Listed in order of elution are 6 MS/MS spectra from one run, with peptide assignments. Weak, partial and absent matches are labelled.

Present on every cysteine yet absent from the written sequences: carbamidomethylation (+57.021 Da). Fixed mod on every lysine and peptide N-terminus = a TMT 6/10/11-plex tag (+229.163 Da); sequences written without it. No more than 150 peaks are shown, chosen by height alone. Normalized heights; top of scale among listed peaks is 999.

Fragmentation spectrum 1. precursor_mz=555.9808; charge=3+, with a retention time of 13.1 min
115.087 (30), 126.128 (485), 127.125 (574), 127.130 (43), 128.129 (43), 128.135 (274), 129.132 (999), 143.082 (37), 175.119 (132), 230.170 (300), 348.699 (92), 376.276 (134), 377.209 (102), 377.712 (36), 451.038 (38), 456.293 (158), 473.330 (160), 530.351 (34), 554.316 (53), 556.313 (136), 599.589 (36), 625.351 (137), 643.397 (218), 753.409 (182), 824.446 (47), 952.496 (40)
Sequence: GPP(ox)GAAGAAGAP(ox)GPK, likely
Measured neutral mass: 1664.921 Da
What each peak is: 376.276 y1, 473.330 y2, 530.351 y3, 643.397 y4, 554.316 b4, 625.351 b5, 753.409 b7, 824.446 b8, 115.087 int(AA-CO), 143.082 int(AA), 230.170 intact tag, 126.128 tag reporter, 127.125 tag reporter, 127.130 tag reporter, 128.129 tag reporter, 128.135 tag reporter, 129.132 tag reporter

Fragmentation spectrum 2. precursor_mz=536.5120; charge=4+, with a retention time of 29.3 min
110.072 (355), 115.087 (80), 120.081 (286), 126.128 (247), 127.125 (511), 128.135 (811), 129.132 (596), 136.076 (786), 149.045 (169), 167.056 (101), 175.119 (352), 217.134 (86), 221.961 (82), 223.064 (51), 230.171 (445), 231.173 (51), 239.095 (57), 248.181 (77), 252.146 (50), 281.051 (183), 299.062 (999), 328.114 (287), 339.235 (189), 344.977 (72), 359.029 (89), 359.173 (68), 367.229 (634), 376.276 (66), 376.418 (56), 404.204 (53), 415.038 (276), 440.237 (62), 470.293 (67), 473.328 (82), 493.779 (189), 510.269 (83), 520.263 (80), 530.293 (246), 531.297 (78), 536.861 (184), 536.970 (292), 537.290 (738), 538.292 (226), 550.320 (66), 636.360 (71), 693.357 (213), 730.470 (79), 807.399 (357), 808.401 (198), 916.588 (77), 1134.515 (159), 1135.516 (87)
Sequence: HYYNPDDPFNIPQHR as its M+1 isotope, confident
Protein's organism: Danio rerio
Measured neutral mass: 2142.019 Da (M+1 peak)
What each peak is: 175.119 y1, 440.237 y3, 367.229 b1, 530.293 b2, 693.357 b3, 807.399 b4, 404.204 b4(2+), 1134.515 b7, 520.263 y4-NH3, 339.235 a1, 328.114 int(PDD), 359.173 int(PFN), 110.072 imm. H, 120.081 imm. F, 136.076 imm. Y, 230.171 intact tag, 126.128 tag reporter, 127.125 tag reporter, 128.135 tag reporter, 129.132 tag reporter, 231.173 intact tag M+1, 531.297 b2 M+1, 808.401 b4 M+1, 1135.516 b7 M+1

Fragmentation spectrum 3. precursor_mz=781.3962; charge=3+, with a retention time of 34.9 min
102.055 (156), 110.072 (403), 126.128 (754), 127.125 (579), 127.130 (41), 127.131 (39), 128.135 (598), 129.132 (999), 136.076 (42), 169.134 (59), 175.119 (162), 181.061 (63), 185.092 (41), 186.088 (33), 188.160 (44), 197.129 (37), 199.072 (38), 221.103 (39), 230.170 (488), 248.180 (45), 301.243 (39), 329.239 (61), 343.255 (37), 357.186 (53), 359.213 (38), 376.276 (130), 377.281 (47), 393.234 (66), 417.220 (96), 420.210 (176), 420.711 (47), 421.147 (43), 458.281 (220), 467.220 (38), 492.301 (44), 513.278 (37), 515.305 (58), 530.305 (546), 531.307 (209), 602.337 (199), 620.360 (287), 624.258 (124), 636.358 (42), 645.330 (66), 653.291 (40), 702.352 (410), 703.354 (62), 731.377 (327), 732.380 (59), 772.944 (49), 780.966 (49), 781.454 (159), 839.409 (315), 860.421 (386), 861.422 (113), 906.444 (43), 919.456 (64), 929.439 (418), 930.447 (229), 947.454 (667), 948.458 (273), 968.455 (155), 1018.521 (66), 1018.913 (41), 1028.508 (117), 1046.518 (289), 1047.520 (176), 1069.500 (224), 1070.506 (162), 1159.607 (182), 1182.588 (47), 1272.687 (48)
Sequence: LDGSEESVLITEHGDLGQGR as its M+1 isotope, confident
Protein's organism: Danio rerio
Measured neutral mass: 2341.167 Da (M+1 peak)
What each peak is: 175.119 y1, 417.220 y4, 530.305 y5, 645.330 y6, 702.352 y7, 839.409 y8, 420.210 y8(2+), 968.455 y9, 1069.500 y10, 1182.588 y11, 343.255 b1, 458.281 b2, 515.305 b3, 602.337 b4, 731.377 b5, 860.421 b6, 947.454 b7, 1046.518 b8, 1159.607 b9, 1272.687 b10, 906.444 b15(2+), 513.278 y5-NH3, 929.439 b7-H2O, 1028.508 b8-H2O, 919.456 a7, 1018.521 a8, 186.088 int(GQ), 102.055 imm. E, 110.072 imm. H, 230.170 intact tag, 126.128 tag reporter, 127.125 tag reporter, 127.130 tag reporter, 127.131 tag reporter, 128.135 tag reporter, 129.132 tag reporter, 420.711 y8(2+) M+1, 531.307 y5 M+1, 703.354 y7 M+1, 732.380 b5 M+1, 861.422 b6 M+1, 930.447 b7-H2O M+1, 948.458 b7 M+1, 1047.520 b8 M+1, 1070.506 y10 M+1

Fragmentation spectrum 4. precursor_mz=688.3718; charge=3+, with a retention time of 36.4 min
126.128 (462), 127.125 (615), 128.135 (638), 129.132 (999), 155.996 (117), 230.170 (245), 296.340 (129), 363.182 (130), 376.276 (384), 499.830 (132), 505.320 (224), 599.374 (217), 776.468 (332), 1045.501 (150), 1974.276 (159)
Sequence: LQQESDDQIASLEK as its M+1 isotope, probable
Protein's organism: Danio rerio
Measured neutral mass: 2062.094 Da (M+1 peak)
What each peak is: 376.276 y1, 505.320 y2, 776.468 y5, 599.374 b3, 1045.501 b7, 230.170 intact tag, 126.128 tag reporter, 127.125 tag reporter, 128.135 tag reporter, 129.132 tag reporter

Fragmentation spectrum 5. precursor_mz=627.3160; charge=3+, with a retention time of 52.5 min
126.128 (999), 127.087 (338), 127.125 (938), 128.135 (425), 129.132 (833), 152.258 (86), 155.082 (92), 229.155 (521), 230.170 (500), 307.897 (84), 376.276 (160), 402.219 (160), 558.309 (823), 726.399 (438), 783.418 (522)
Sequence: GDVGPAGPP(ox)GENGMIGPL, likely / GDVGPAGPPGENGM(ox)IGPL, unlikely / GDVGPAGP(ox)PGENGMIGPL, unlikely
Protein's organism: Danio rerio
Measured neutral mass: 1878.926 Da
What each peak is for the first candidate: 229.155 y2, 402.219 b2, 558.309 b4, 726.399 b6, 783.418 b7, 127.087 int(GP-CO), 155.082 int(GP), 230.170 intact tag, 126.128 tag reporter, 127.125 tag reporter, 128.135 tag reporter, 129.132 tag reporter

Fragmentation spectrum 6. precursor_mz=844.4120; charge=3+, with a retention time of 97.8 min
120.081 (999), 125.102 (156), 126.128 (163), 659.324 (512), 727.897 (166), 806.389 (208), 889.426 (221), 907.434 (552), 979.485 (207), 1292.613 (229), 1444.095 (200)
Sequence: QEGDFTLFAPTDEAFAGLSER as its M+1 isotope, probable
Protein's organism: Danio rerio
Measured neutral mass: 2530.214 Da (M+1 peak)
What each peak is: 979.485 y9, 1292.613 y12, 659.324 b4, 806.389 b5, 907.434 b6, 889.426 b6-H2O, 120.081 imm. F, 126.128 tag reporter

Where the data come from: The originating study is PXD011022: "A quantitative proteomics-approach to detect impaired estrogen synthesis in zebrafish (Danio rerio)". Species of origin: Danio rerio. Zebrafish were exposed for 21 days to the aromatase inhibitor fadrozole at 0, 0.1, 1 and 10 µg/L in a fish short-term reproduction assay to link aromatase inhibition with reproductive effects. Liver and gonad proteomes of each sex were quantified by TMT-6plex, with the dose groups and replicates pooled into one multiplexed run per tissue. Recorded for this sample: material: testis; time: 21 days exposure. Enzyme: trypsin. Instrument of acquisition: Q Exactive.